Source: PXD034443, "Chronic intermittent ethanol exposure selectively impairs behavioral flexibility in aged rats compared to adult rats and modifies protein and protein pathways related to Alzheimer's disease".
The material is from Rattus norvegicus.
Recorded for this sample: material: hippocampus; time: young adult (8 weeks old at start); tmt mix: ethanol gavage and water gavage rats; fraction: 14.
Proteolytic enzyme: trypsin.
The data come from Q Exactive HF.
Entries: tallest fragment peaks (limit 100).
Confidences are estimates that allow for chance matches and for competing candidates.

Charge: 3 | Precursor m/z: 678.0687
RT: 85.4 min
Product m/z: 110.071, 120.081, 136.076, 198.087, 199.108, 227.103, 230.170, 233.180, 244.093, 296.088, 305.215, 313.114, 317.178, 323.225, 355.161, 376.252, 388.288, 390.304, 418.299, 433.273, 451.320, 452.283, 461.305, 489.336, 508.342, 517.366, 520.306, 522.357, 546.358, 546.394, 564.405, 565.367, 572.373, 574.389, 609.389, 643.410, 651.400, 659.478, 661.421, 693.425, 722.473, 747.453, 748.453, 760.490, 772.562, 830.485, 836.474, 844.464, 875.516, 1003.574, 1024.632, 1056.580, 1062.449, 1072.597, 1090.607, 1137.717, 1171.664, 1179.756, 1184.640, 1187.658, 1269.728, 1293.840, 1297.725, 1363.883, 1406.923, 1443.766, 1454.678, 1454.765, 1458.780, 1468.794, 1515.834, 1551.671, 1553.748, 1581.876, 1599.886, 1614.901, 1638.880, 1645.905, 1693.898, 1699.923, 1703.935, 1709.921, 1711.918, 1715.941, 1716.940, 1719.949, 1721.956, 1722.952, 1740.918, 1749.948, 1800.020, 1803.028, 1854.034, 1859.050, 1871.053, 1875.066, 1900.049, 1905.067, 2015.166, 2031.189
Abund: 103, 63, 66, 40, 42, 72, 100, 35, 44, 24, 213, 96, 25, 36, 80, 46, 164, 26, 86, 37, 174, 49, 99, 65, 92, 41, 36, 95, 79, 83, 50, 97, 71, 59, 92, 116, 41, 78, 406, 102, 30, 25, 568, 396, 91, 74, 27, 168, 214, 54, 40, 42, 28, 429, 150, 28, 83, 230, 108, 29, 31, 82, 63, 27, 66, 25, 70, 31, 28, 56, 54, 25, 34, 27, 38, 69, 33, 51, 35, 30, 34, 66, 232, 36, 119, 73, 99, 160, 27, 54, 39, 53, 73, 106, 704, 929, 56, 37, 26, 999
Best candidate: no reliable match
Precursor neutral mass: 2031.184 Da